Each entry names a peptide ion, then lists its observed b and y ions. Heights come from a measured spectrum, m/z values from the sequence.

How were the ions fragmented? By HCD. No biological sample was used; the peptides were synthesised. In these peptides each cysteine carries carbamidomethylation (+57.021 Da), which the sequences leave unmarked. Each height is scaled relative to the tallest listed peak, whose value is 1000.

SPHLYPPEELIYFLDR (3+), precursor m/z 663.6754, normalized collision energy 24
    175.119, Intensität 39 [y1]
    185.092, Intensität 2 [b2]
    275.653, Intensität 4 [y4++]
    290.146, Intensität 89 [y2]
    299.653, Intensität 3 [b5++]
    322.151, Intensität 3 [b3]
    348.179, Intensität 35 [b6++]
    357.184, Intensität 94 [y5++]
    396.706, Intensität 47 [b7++]
    403.230, Intensität 153 [y3]
    413.727, Intensität 91 [y6++]
    435.235, Intensität 19 [b4]
    461.227, Intensität 59 [b8++]
    470.269, Intensität 35 [y7++]
    525.748, Intensität 375 [b9++]
    534.790, Intensität 11 [y8++]
    550.298, Intensität 432 [y4]
    582.290, Intensität 747 [b10++]
    598.298, Intensität 124 [b5]
    599.311, Intensität 38 [y9++]
    638.832, Intensität 256 [b11++]
    647.838, Intensität 10 [y10++]
    695.351, Intensität 39 [b6]
    696.364, Intensität 64 [y11++]
    713.362, Intensität 1000 [y5]
    720.364, Intensität 99 [b12++]
    777.896, Intensität 5 [y12++]
    792.404, Intensität 5 [b7]
    793.898, Intensität 28 [b13++]
    826.446, Intensität 282 [y6]
    850.440, Intensität 14 [b14++]
    921.446, Intensität 40 [b8]
    939.530, Intensität 56 [y7]
    1050.489, Intensität 177 [b9]
    1068.572, Intensität 29 [y8]
    1163.573, Intensität 163 [b10]
    1197.615, Intensität 7 [y9]
    1276.657, Intensität 29 [b11]

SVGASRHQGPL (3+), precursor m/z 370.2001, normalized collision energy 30
    187.108, Intensität 204 [b2]
    229.155, Intensität 819 [y2]
    286.176, Intensität 210 [y3]
    397.717, Intensität 69 [y7++]
    414.235, Intensität 45 [y4]
    433.236, Intensität 62 [y8++]
    461.746, Intensität 1000 [y9++]
    511.281, Intensität 87 [y10++]
    551.294, Intensität 35 [y5]
    558.299, Intensität 30 [b6]
    794.427, Intensität 142 [y7]

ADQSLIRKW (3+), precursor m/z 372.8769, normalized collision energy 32
    187.071, Intensität 181 [b2]
    205.097, Intensität 130 [y1]
    245.150, Intensität 19 [y3++]
    301.692, Intensität 87 [y4++]
    333.192, Intensität 153 [y2]
    358.234, Intensität 119 [y5++]
    401.750, Intensität 177 [y6++]
    456.767, Intensität 410 [b8++]
    465.780, Intensität 35 [y7++]
    489.293, Intensität 442 [y3]
    523.293, Intensität 74 [y8++]
    602.377, Intensität 868 [y4]
    715.461, Intensität 467 [y5]
    802.493, Intensität 1000 [y6]

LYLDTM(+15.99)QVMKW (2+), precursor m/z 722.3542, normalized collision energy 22
    205.097, Intensität 596 [y1]
    277.155, Intensität 646 [b2]
    333.192, Intensität 346 [y2]
    390.239, Intensität 209 [b3]
    584.280, Intensität 369 [y9++]
    606.313, Intensität 252 [b5]
    620.309, Intensität 707 [b10++]
    665.812, Intensität 236 [y10++]
    939.443, Intensität 251 [y7]
    1054.470, Intensität 604 [y8]
    1111.516, Intensität 351 [b9]
    1167.554, Intensität 1000 [y9]
    1239.611, Intensität 295 [b10]

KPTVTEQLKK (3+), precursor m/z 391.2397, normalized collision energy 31
    147.113, Intensität 1000 [y1]
    226.155, Intensität 301 [b2]
    275.208, Intensität 253 [y2]
    373.724, Intensität 225 [y6++]
    426.271, Intensität 266 [b4]
    522.308, Intensität 1000 [y9++]
    645.393, Intensität 282 [y5]
    746.441, Intensität 435 [y6]
    845.509, Intensität 301 [y7]
    946.557, Intensität 387 [y8]

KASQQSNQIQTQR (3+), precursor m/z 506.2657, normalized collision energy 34
    175.119, Intensität 268 [y1]
    200.139, Intensität 91 [b2]
    287.171, Intensität 37 [b3]
    303.178, Intensität 47 [y2]
    372.685, Intensität 65 [b7++]
    404.225, Intensität 324 [y3]
    415.230, Intensität 52 [b4]
    436.715, Intensität 161 [b8++]
    532.284, Intensität 1000 [y4]
    543.289, Intensität 115 [b5]
    630.321, Intensität 101 [b6]
    645.368, Intensität 370 [y5]
    744.363, Intensität 112 [b7]
    773.426, Intensität 105 [y6]
    872.422, Intensität 181 [b8]
    887.469, Intensität 22 [y7]

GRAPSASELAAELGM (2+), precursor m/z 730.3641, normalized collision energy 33
    150.058, Intensität 225 [y1]
    207.080, Intensität 295 [y2]
    214.130, Intensität 21 [b2]
    320.164, Intensität 202 [y3]
    378.685, Intensität 79 [b8++]
    435.227, Intensität 406 [b9++]
    449.206, Intensität 31 [y4]
    469.252, Intensität 47 [b5]
    470.746, Intensität 732 [b10++]
    506.265, Intensität 339 [b11++]
    540.289, Intensität 86 [b6]
    570.786, Intensität 178 [b12++]
    591.281, Intensität 14 [y6]
    627.321, Intensität 67 [b7]
    627.328, Intensität 67 [b13++]
    756.363, Intensität 318 [b8]
    869.448, Intensität 318 [b9]
    940.485, Intensität 428 [b10]
    1011.522, Intensität 353 [b11]
    1140.564, Intensität 1000 [b12]
    1253.648, Intensität 74 [b13]
    1310.670, Intensität 60 [b14]